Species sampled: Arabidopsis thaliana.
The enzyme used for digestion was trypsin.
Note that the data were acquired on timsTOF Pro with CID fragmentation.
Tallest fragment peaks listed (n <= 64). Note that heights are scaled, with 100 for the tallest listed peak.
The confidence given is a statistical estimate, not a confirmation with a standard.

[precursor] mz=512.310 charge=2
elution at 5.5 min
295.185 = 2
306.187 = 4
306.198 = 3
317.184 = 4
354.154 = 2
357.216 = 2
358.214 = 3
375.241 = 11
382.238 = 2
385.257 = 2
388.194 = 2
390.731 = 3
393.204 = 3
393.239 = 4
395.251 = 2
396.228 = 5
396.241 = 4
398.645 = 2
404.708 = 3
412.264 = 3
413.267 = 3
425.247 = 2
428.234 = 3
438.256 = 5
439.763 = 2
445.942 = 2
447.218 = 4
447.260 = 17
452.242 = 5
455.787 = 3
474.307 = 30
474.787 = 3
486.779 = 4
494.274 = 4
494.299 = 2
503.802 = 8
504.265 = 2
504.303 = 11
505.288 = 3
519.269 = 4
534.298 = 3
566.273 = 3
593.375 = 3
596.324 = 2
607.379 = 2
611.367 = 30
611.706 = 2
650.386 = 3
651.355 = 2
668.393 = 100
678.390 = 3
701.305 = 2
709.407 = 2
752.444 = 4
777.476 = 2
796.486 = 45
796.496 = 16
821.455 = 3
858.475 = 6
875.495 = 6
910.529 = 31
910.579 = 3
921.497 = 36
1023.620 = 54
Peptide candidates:
1) LNKGHVVTR (prob. 0.99)
Calculated mass: 1022.5985 Da | Intensity explained: 62% | Cleavages seen: 6 of 8 | Observed mass: 1022.605 Da | Residues whose order the peaks leave open: V7-R9
Explained peaks:
306.187 y5++
358.214 y3-NH3
375.241 y3
396.228 b4-NH3
447.260 y8-NH3++
474.307 y4
503.802 p-NH3++
611.367 y5
650.386 y6-H2O
651.355 y6-NH3
668.393 y6
796.486 y7
910.529 y8
1023.620 p